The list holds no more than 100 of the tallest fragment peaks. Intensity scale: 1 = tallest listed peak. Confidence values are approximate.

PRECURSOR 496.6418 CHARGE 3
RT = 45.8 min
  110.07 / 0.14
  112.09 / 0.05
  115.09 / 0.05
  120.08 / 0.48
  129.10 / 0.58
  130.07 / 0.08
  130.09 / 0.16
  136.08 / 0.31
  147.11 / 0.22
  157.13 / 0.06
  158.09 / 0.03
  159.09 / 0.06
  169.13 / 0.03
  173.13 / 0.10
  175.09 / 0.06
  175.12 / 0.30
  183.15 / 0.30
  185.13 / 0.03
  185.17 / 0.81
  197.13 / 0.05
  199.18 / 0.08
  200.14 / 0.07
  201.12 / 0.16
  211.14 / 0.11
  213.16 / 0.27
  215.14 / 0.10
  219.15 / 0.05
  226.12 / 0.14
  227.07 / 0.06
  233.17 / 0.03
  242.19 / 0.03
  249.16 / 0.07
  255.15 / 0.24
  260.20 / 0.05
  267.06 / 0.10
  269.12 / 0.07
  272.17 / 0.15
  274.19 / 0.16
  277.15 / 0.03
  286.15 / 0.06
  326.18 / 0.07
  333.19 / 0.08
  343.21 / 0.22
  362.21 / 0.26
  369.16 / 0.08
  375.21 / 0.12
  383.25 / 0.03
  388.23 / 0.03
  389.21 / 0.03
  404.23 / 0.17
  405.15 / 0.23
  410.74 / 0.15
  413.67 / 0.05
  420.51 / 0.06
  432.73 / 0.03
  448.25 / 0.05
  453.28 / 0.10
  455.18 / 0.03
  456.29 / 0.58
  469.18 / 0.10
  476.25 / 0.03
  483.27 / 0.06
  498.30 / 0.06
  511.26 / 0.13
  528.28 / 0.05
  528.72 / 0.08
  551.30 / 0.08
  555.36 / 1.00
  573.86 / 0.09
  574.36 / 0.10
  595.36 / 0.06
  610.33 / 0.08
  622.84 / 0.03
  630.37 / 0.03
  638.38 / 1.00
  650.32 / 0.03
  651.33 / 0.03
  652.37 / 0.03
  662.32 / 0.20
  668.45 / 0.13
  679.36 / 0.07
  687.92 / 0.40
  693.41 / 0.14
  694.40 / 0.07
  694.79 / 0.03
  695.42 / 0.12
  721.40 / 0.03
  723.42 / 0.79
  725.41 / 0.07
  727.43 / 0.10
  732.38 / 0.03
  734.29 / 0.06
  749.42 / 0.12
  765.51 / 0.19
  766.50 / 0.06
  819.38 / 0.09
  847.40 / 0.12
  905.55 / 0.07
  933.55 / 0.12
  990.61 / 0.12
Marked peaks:
m/z 112.09: imm(R-NH3)
m/z 157.13: int LA-CO
m/z 158.09: y1-NH3
m/z 175.12: y1
m/z 183.15: int PI-CO
m/z 185.13: int LA
m/z 185.17: a2
m/z 211.14: int PI
m/z 213.16: b2
m/z 226.12: int PQ
m/z 255.15: y2-NH3
m/z 272.17: y2
m/z 286.15: int ER
m/z 326.18: y3-NH3
m/z 343.21: y3
m/z 362.21: b6^2
m/z 383.25: y7^2
m/z 410.74: b7^2
m/z 456.29: y4
m/z 498.30: b4
m/z 511.26: int ERPQ
m/z 555.36: y5
m/z 573.86: y10^2
m/z 574.36: y10^2 isotope
m/z 595.36: b5
m/z 638.38: y11^2
m/z 668.45: y6
m/z 687.92: y12^2
m/z 695.42: a6
m/z 723.42: b6
m/z 933.55: b8
m/z 990.61: y9
First choice: LVERPQPIVLAPR (almost certain)
PTMs: none | Chemical formula: C68H118N20O17 | Matched intensity: 55% | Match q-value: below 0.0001 | Protein: Coatomer subunit beta (100114081, A0A7M7GBU4) | Observed mass: 1486.904 Da

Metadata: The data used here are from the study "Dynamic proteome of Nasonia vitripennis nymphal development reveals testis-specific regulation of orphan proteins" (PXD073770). The sample comes from Nasonia vitripennis. enzyme=trypsin. For these measurements the instrument was Q Exactive HF.